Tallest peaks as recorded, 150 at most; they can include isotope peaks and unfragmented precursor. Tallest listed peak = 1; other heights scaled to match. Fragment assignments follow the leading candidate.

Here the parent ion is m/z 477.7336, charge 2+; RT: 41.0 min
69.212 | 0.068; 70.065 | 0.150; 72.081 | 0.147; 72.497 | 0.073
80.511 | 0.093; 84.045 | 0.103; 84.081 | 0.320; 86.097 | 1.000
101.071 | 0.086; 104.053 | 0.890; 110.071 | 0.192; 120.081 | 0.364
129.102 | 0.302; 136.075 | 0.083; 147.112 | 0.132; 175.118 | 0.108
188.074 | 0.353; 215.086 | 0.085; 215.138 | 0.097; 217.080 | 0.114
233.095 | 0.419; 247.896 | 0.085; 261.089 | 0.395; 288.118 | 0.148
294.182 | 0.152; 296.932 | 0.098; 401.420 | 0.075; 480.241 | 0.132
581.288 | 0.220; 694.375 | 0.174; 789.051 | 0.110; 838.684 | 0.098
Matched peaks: 147.11 -> y1, 294.18 -> y2, 480.24 -> y4, 581.29 -> y5, 694.38 -> y6, 261.09 -> b2, 129.10 -> y1-H2O, 233.10 -> a2, 215.14 -> internal-IT, 217.08 -> internal-TD, 288.12 -> internal-TDA, 84.05 -> immonium E-H2O, 84.08 -> immonium K-NH3, 86.10 -> immonium L/I, 104.05 -> immonium M, 120.08 -> immonium F
Possible sequences: {"MEITDAFK": "99%"}
Mods: none
Theoretical neutral mass: 953.4528 Da
Mass error: -0.2 ppm
Bonds covered: 5 of 7
Protein: Annexin (LOC103519073, A0A3Q0JD94)
Organism: Diaphorina citri
Precursor neutral mass: 953.453 Da
Order not shown by the fragments: M1-E2, D5-A6

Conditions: Origin (species): Diaphorina citri. Digestion of the proteins employed trypsin. Instrument: Q Exactive.